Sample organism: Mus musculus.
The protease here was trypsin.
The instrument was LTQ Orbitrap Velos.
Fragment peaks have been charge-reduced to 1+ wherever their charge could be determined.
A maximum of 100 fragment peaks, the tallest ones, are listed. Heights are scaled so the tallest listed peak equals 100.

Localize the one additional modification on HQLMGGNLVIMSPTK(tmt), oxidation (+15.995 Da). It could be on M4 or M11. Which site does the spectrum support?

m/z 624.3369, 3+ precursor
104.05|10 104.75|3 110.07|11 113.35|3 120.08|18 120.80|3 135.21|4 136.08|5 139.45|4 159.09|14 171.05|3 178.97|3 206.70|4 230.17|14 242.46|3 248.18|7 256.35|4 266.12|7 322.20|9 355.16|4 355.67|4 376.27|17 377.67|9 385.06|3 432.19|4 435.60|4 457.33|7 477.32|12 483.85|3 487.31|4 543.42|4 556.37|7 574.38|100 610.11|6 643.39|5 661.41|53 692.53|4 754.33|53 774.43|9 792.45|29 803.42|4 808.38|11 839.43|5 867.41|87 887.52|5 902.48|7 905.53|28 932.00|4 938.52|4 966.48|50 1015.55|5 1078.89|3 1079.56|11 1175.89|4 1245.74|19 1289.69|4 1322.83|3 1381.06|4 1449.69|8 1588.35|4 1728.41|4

The observation of b7 at 754.33, b8 at 867.41 and b9 at 966.48 is consistent with M4 and inconsistent with M11. Assigned site M4: HQLM(ox)GGNLVIMSPTK(tmt).

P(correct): 0.90
Peak labels: 376.27: y1; 477.32: y2; 574.38: y3; 661.41: y4; 792.45: y5; 905.53: y6; 266.12: b2; 754.33: b7; 377.67: b7^2+; 867.41: b8; 966.48: b9; 1079.56: b10; 556.37: y3-H2O; 643.39: y4-H2O; 322.20: y4-H2O^2+; 774.43: y5-H2O; 887.52: y6-H2O; 902.48: b9-CH4SO; 104.05: Imm-M; 110.07: Imm-H; 230.17: cleaved tag